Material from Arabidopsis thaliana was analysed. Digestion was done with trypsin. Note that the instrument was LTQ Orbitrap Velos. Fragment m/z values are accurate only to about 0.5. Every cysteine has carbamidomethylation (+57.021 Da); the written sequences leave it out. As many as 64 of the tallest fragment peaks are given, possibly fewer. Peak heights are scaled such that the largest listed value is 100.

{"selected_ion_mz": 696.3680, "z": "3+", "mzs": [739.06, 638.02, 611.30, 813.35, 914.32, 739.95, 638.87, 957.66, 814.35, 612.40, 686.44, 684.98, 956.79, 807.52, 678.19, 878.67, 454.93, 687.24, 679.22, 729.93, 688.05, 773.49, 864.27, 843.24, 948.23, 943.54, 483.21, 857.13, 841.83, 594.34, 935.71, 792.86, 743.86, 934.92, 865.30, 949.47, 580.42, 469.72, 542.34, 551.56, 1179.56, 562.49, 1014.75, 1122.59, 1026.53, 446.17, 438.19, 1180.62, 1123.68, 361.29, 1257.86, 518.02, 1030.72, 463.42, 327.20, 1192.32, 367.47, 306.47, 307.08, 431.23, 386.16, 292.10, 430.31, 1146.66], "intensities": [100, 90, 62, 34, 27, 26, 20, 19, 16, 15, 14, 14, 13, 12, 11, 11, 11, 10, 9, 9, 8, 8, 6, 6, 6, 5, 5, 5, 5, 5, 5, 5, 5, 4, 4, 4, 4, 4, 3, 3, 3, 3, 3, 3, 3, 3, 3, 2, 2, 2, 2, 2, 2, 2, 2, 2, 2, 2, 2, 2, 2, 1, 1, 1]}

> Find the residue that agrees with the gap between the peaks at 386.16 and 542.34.
The gap equals 156.18 and corresponds to arginine (R), which has a residue mass of 156.10.

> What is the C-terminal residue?
R, arginine.

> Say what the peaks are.
m/z 361.29: y2+ +WR
m/z 611.30: y4+ +HI
m/z 813.35: y6+ +SD
m/z 1122.59: y9+ +PPD
m/z 1179.56: y10+ +G
m/z 773.49: y13++ +PIR
m/z 386.16: b5+
m/z 542.34: b6+ +R
m/z 454.93: b9++ +PIR
m/z 483.21: b10++ +G
m/z 580.42: b12++ +PP
m/z 638.02: b13++ +D
m/z 739.06: b15++ +SD
m/z 807.52: b16++ +H
m/z 956.79: b18++ +IW
m/z 594.34: y4-NH3+
m/z 729.93: b15-H2O++
m/z 612.40: y4+ M+1
m/z 814.35: y6+ M+1
m/z 1123.68: y9+ M+1
m/z 1180.62: y10+ M+1

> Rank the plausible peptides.
GSVAARPIRGPPDSDHIWR (prob. 0.99)

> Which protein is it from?
Flowering time control protein FPA (FPA, Q8LPQ9), residues 424 to 442; the same sequence is also encoded elsewhere (other genes: 4).

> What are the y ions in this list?
y2, y4, y6, y9, y10 and y13.

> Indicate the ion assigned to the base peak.
The peak at m/z 739.06 is b15++: the first 15 residues (GSVAARPIRGPPDSD), charge 2+.

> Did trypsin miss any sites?
The count is 1, after R9.